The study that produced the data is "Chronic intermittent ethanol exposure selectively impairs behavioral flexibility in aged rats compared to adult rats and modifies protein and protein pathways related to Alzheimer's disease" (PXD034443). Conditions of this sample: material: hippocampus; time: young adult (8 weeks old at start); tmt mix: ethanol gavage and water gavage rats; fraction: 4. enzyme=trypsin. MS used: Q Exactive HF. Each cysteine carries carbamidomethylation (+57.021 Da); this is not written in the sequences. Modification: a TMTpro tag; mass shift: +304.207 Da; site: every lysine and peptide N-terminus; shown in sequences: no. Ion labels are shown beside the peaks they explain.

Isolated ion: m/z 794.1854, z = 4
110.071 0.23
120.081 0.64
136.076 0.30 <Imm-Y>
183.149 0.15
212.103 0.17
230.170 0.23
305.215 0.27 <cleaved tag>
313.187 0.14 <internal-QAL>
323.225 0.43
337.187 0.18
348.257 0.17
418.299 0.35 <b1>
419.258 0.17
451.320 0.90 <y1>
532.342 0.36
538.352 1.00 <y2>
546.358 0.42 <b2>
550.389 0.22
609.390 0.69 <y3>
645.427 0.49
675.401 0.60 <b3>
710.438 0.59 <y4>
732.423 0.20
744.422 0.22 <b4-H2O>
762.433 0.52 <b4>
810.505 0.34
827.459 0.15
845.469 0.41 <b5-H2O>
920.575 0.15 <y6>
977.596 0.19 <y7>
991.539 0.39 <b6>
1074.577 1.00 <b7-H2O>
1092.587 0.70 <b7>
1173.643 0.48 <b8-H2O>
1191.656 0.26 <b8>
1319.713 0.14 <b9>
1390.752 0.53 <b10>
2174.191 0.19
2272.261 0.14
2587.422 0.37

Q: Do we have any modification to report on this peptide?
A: Nope.

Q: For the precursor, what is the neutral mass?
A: Applying (m/z − 1.00728) × 4 yields 3172.712 Da.

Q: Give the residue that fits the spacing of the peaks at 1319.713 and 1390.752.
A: Spacing 71.039 -> alanine (A), residue mass 71.037.

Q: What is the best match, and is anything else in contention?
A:
1) LQESTQTVQALQYSTVDGPLTASK - 99%

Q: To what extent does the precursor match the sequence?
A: Computed m/z 794.1851, giving +0.4 ppm error.

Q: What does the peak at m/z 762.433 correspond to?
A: The annotation at m/z 762.433 is b4, which stands for the first 4 residues (LQES), charge 1+.

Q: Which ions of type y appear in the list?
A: y1, y2, y3, y4, y6 and y7.

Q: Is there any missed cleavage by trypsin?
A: The peptide contains none.